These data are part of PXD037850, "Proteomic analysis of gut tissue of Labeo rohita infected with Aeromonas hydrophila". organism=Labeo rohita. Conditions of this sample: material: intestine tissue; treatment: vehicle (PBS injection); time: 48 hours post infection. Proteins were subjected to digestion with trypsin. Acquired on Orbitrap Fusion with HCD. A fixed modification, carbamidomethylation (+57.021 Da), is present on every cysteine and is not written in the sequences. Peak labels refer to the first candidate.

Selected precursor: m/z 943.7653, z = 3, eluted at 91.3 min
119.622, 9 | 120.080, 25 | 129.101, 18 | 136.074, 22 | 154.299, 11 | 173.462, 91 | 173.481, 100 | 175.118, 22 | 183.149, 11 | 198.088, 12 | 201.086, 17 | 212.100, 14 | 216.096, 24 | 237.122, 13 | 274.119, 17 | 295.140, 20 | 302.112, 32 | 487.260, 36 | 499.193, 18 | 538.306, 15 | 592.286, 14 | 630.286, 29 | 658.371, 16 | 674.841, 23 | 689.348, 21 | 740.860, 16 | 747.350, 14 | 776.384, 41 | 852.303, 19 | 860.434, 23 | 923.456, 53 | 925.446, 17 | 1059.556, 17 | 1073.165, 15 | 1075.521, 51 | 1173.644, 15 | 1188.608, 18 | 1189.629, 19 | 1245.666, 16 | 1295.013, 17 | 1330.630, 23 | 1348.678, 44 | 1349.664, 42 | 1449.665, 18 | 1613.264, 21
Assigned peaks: y1+ +R 175.118 | y5+ 487.260 | y7+ +TT 689.348 | y8+ +S 776.384 | y9+ +F 923.456 | y14+ 1348.678 | y14++ 674.841 | b2+ +DW 302.112 | b5+ +SQL 630.286 | b4-H2O+ 499.193 | a2+ 274.119 | GGT-H2O internal 198.088 | PGG internal 212.100 | GGT internal 216.096 | imm. F 120.080 | imm. Y 136.074
Potential peptides:
1) DWSQLPDCYSQTPGGTLFSTTPGGTR (90%)
Mods: only the fixed ones
Chemical formula: C122H181N33O43S
Precursor mass error: +1.0 ppm
Bonds covered: 8 of 25
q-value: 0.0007
Source protein: Eukaryotic translation initiation factor 4E-binding 3-like protein (ROHU_018884, A0A498NES0)
Protein positions: 22-47
Neutral mass: 2828.274 Da
Order taken from the database: D1-W2, S3-L5, P6-T12, P13-L17, P22-T25